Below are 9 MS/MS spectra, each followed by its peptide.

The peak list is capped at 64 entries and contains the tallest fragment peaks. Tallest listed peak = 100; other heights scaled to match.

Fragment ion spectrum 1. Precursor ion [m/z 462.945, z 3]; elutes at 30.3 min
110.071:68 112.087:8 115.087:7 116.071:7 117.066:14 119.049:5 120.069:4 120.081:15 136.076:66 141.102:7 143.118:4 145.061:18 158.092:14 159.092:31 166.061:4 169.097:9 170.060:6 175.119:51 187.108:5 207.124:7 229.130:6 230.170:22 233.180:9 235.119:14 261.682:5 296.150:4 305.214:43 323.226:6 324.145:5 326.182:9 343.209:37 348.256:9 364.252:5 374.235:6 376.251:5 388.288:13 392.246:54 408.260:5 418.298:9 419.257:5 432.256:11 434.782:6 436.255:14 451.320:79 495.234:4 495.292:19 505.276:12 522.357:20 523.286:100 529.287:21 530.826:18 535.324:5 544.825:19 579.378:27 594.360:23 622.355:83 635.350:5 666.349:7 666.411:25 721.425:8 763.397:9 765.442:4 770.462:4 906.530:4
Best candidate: [+304.2071]-SMVVSGAK[+304.2071]
Reliability: high, 99%
Mods: a TMTpro tag on the N-terminus and a TMTpro tag on K8 | Formula: C48[13C]14H109N11[15N]4O17S | Cleavages seen: 7 of 7 | Protein's organism: Homo sapiens
Fragment ions: y1+ = 451.320 | y2+ = 522.357 | y2++ = 261.682 | y3+ = 579.378 | y4+ = 666.411 | b1+ = 392.246 | b2+ = 523.286 | b3+ = 622.355 | b4+ = 721.425 | y5-H2O++ = 374.235 | b2-H2O+ = 505.276 | a1+ = 364.252 | a2+ = 495.292 | a3+ = 594.360 | int. SG-CO = 117.066 | int. SG = 145.061 | int. VS-H2O = 169.097 | int. VS = 187.108 | tag ion = 305.214

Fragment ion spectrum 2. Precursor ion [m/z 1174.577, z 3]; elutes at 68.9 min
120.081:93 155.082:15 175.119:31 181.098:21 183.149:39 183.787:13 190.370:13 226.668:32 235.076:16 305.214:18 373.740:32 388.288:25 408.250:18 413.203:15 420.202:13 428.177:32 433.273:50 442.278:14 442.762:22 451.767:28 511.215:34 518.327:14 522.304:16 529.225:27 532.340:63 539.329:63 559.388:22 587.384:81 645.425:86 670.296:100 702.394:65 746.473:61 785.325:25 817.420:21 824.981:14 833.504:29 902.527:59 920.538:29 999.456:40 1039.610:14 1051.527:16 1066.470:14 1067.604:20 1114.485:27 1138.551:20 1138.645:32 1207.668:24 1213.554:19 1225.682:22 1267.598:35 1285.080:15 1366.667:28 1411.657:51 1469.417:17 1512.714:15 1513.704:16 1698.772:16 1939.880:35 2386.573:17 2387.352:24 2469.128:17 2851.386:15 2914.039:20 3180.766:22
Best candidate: [+304.2071]-QVLTSSFASM[+15.9949]PLPGSGETPTVDTIDSYMNR
Reliability: high, 99%
Mods: a TMTpro tag on the N-terminus and oxidation on M10 | Formula: C145[13C]7H242N36[15N]2O53S2 | Cleavages seen: 20 of 29 | Protein's organism: Homo sapiens
Fragment ions: y1+ = 175.119 | y3+ = 420.202 | y5+ = 670.296 | y6+ = 785.325 | y8+ = 999.456 | y9+ = 1114.485 | y10+ = 1213.554 | y12+ = 1411.657 | y13+ = 1512.714 | y15+ = 1698.772 | y18+ = 1939.880 | b1+ = 433.273 | b2+ = 532.340 | b3+ = 645.425 | b4+ = 746.473 | b5+ = 833.504 | b6+ = 920.538 | b7+ = 1067.604 | b8+ = 1138.645 | b9+ = 1225.682 | b6-H2O+ = 902.527 | b9-H2O+ = 1207.668 | a7+ = 1039.610 | int. PG = 155.082 | int. SM[+15.9949] = 235.076 | int. PTVD = 413.203 | int. PGSGE = 428.177 | int. PGSGET = 529.225 | immonium F = 120.081 | tag ion = 305.214

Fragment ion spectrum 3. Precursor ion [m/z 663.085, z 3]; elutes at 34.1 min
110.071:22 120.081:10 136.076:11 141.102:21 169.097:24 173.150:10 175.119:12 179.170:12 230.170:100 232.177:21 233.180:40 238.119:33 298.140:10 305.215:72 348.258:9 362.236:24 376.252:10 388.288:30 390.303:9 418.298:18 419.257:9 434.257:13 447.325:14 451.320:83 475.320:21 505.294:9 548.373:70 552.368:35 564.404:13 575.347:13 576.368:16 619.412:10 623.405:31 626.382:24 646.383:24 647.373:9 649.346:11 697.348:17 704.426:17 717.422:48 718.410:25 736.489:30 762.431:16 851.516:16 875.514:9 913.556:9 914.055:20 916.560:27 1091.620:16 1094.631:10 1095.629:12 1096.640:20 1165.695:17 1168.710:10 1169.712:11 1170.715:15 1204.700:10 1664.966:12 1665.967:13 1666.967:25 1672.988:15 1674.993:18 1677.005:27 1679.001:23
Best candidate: [+304.2071]-GLTQK[+304.2071]DLATK[+304.2071]
Reliability: high, 99%
Mods: a TMTpro tag on the N-terminus, a TMTpro tag on K5 and a TMTpro tag on K10 | Formula: C70[13C]21H158N16[15N]6O25 | Cleavages seen: 9 of 9 | Protein's organism: Homo sapiens
Fragment ions: y1+ = 451.320 | y2+ = 552.368 | y3+ = 623.405 | y4+ = 736.489 | y5+ = 851.516 | b1+ = 362.236 | b2+ = 475.320 | b3+ = 576.368 | b4+ = 704.426 | b6++ = 626.382 | a2+ = 447.325 | a3+ = 548.373 | tag ion = 305.215

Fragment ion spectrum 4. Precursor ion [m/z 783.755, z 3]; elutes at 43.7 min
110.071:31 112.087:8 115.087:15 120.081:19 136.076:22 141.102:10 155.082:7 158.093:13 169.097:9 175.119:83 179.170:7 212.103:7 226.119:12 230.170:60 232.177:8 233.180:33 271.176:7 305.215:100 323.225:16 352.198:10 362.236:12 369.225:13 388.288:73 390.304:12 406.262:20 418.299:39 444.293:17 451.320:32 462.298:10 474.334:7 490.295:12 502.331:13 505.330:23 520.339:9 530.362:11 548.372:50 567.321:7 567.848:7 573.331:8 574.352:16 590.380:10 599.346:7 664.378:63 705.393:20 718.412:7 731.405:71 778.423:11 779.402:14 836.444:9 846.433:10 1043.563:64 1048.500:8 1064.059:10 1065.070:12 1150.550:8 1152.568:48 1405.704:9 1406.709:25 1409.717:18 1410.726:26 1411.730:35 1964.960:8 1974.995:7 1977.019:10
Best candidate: [+304.2071]-GQM[+15.9949]QK[+304.2071]PFEDASFALR
Reliability: fairly high, 90%
Mods: a TMTpro tag on the N-terminus, oxidation on M3 and a TMTpro tag on K5 | Formula: C92[13C]14H167N23[15N]4O30S | Cleavages seen: 6 of 14 | Protein's organism: Homo sapiens
Fragment ions: y1+ = 175.119 | y6+ = 664.378 | y7+ = 779.402 | y10+ = 1152.568 | b1+ = 362.236 | b2+ = 490.295 | b5++ = 599.346 | y1-NH3+ = 158.093 | y2-NH3+ = 271.176 | b3-CH4SO+ = 573.331 | a2+ = 462.298 | immonium R-NH3 = 112.087 | immonium F = 120.081 | tag ion = 305.215

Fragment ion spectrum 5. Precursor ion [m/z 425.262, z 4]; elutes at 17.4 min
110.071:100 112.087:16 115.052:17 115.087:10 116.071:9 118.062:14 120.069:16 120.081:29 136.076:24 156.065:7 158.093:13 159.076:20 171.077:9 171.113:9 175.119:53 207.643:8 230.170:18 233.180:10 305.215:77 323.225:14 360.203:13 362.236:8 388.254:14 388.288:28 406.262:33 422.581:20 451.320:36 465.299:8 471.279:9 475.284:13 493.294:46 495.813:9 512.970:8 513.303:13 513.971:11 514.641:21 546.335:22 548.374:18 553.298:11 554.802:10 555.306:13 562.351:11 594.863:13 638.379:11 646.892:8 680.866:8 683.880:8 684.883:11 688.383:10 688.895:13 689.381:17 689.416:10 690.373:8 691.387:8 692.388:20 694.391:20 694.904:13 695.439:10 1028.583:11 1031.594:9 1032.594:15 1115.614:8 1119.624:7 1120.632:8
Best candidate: [+304.2071]-TSPTFRRPK[+304.2071]
Reliability: high, 99%
Mods: a TMTpro tag on the N-terminus and a TMTpro tag on K9 | Formula: C64[13C]14H130N18[15N]4O19 | Cleavages seen: 4 of 8 | Protein's organism: Homo sapiens
Fragment ions: y1+ = 451.320 | y2+ = 548.374 | y8++ = 646.892 | b1+ = 406.262 | b2+ = 493.294 | y5-NH3++ = 495.813 | y6-NH3++ = 546.335 | y7-NH3++ = 594.863 | y8-NH3++ = 638.379 | b2-H2O+ = 475.284 | a2+ = 465.299 | a3+ = 562.351 | immonium R-NH3 = 112.087 | immonium F = 120.081 | tag ion = 305.215

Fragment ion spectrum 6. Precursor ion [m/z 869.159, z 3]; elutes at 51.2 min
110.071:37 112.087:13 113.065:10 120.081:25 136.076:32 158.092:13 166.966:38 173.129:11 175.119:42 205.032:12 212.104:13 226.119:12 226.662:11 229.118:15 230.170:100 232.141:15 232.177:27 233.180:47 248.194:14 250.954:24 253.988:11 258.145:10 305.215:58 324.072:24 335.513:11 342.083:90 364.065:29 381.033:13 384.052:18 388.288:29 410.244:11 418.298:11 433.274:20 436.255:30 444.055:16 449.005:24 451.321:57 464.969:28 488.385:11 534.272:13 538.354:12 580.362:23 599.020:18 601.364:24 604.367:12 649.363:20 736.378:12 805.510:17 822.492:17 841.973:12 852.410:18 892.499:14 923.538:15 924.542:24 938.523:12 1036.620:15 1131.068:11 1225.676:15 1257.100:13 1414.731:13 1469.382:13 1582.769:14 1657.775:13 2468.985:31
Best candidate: [+304.2071]-MTGEEGK[+304.2071]EVITEIEK[+304.2071]
Reliability: fairly high, 90%
Mods: a TMTpro tag on the N-terminus, a TMTpro tag on K7 and a TMTpro tag on K15 | Formula: C95[13C]21H196N20[15N]6O37S | Cleavages seen: 7 of 14 | Protein's organism: Homo sapiens
Fragment ions: y1+ = 451.321 | y2+ = 580.362 | y4+ = 822.492 | y5+ = 923.538 | y6+ = 1036.620 | b1+ = 436.255 | b5+ = 852.410 | b10++ = 841.973 | b11++ = 892.499 | tag ion = 305.215

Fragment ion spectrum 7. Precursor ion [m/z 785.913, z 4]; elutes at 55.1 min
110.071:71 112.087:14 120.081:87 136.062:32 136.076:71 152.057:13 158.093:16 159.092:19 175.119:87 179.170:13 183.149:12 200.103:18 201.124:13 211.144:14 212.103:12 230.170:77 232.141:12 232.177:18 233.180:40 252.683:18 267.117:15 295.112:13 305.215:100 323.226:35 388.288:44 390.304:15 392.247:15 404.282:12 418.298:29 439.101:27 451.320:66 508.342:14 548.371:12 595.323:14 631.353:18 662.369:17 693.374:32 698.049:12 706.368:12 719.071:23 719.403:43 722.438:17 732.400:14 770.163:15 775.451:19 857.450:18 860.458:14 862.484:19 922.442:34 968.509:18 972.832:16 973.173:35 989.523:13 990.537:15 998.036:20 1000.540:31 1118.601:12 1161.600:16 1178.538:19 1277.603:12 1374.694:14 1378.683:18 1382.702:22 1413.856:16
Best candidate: [+304.2071]-SVSDNDIRK[+304.2071]YEM[+15.9949]FAQTLQQSR
Reliability: fairly high, 90%
Mods: a TMTpro tag on the N-terminus, a TMTpro tag on K9 and oxidation on M12 | Formula: C122[13C]14H220N34[15N]4O44S | Cleavages seen: 7 of 20 | Protein's organism: Homo sapiens
Fragment ions: y1+ = 175.119 | y5+ = 631.353 | y6+ = 732.400 | y7+ = 860.458 | b1+ = 392.247 | b4+ = 693.374 | b6+ = 922.442 | y1-NH3+ = 158.093 | y10-CH4SO+ = 1161.600 | immonium R-NH3 = 112.087 | immonium F = 120.081 | immonium Y = 136.076 | tag ion = 305.215

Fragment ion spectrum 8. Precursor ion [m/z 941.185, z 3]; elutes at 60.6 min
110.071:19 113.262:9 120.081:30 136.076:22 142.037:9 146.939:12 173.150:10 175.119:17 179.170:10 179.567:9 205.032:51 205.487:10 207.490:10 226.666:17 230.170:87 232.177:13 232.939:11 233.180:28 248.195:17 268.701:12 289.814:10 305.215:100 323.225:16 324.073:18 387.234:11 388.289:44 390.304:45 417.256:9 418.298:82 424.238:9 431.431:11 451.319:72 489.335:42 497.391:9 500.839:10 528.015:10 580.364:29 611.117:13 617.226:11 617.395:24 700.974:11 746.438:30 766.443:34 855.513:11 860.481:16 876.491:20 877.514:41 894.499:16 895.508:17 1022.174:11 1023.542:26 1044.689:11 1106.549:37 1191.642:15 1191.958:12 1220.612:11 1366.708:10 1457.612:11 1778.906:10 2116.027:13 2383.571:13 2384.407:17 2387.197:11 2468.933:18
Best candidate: [+304.2071]-LAQENMDLFK[+304.2071]EQWEK[+304.2071]
Reliability: high, 99%
Mods: a TMTpro tag on the N-terminus, a TMTpro tag on K10 and a TMTpro tag on K15 | Formula: C109[13C]21H204N24[15N]6O36S | Cleavages seen: 12 of 14 | Protein's organism: Homo sapiens
Fragment ions: y1+ = 451.319 | y2+ = 580.364 | y3+ = 766.443 | y4+ = 894.499 | y5+ = 1023.542 | b1+ = 418.298 | b2+ = 489.335 | b3+ = 617.395 | b4+ = 746.438 | b5+ = 860.481 | b7+ = 1106.549 | b9+ = 1366.708 | y4-H2O+ = 876.491 | a1+ = 390.304 | immonium F = 120.081 | tag ion = 305.215 | y4+ 13C = 895.508

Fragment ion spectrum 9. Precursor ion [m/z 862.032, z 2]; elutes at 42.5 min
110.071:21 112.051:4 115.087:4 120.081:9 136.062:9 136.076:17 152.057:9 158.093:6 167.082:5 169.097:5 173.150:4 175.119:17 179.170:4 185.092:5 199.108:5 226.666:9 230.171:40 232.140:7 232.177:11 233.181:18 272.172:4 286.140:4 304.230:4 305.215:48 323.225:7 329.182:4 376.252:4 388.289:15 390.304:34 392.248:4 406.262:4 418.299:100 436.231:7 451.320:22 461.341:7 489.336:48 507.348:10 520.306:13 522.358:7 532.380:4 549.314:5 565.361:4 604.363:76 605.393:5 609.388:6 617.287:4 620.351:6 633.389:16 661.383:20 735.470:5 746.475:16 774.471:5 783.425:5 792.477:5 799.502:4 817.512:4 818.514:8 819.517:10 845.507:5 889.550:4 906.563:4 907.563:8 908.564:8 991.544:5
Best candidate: [+304.2071]-GGTILAPTVSAK[+304.2071]
Reliability: fairly high, 90%
Mods: a TMTpro tag on the N-terminus and a TMTpro tag on K12 | Formula: C65[13C]14H137N15[15N]4O22 | Cleavages seen: 7 of 11 | Protein's organism: Homo sapiens
Fragment ions: y1+ = 451.320 | y2+ = 522.358 | y3+ = 609.388 | y6+ = 906.563 | b3+ = 520.306 | b4+ = 633.389 | b5+ = 746.475 | b6+ = 817.512 | y5-NH3+ = 792.477 | b6-H2O+ = 799.502 | a4+ = 605.393 | tag ion = 305.215

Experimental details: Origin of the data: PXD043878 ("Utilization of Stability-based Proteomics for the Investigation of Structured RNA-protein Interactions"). Source species: Homo sapiens. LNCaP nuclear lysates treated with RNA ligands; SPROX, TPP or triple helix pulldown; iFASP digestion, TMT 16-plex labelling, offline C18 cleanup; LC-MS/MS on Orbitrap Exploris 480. Sample conditions: strain: LNCaP; material: nuclear lysate. The protease used was trypsin. Spectra were acquired by HCD fragmentation; the instrument was Orbitrap Exploris 480.